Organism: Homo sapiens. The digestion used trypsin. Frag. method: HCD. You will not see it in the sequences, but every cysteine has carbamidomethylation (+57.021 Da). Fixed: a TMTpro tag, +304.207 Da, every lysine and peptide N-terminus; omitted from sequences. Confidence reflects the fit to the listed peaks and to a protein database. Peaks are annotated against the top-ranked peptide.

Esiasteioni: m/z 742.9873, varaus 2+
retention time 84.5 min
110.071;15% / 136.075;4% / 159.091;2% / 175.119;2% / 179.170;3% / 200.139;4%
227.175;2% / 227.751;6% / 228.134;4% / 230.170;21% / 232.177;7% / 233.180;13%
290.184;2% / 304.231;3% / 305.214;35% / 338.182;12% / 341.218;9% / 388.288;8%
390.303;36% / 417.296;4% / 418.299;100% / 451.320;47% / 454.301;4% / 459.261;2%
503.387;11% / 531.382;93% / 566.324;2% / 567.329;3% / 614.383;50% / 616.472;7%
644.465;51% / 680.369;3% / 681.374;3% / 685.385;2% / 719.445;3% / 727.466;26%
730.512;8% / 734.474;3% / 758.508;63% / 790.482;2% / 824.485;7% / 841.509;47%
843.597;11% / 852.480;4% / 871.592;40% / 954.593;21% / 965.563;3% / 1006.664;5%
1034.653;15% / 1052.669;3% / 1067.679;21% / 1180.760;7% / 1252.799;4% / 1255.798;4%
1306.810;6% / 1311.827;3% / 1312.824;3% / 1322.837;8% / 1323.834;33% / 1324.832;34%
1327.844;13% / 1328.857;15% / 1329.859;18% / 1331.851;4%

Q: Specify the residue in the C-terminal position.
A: K, that is, lysine.

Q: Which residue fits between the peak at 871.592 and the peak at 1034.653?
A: Between the peaks lies a gap of 163.061, matching tyrosine (Y), for which the residue mass is 163.063.

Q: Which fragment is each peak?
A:
451.320 → y_1
614.383 → y_2
727.466 → y_3
841.509 → y_4
954.593 → y_5
1067.679 → y_6
418.299 → b_1
531.382 → b_2
644.465 → b_3
758.508 → b_4
871.592 → b_5
1034.653 → b_6
824.485 → y_4-NH3
390.303 → a_1
503.387 → a_2
616.472 → a_3
730.512 → a_4
843.597 → a_5
1006.664 → a_6
734.474 → precursor-NH3++
200.139 → internal IN-CO
227.175 → internal LI
228.134 → internal IN
341.218 → internal LIN
454.301 → internal LINL
136.075 → imm(Y)
305.214 → tag ion

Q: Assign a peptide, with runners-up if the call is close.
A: LLINLYK (firm, 99%)

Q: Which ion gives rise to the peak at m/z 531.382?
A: You are looking at b_2 at m/z 531.382, which corresponds to the first 2 residues (LL), charge 1+.

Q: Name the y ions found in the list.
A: y1, y2, y3, y4, y5 and y6.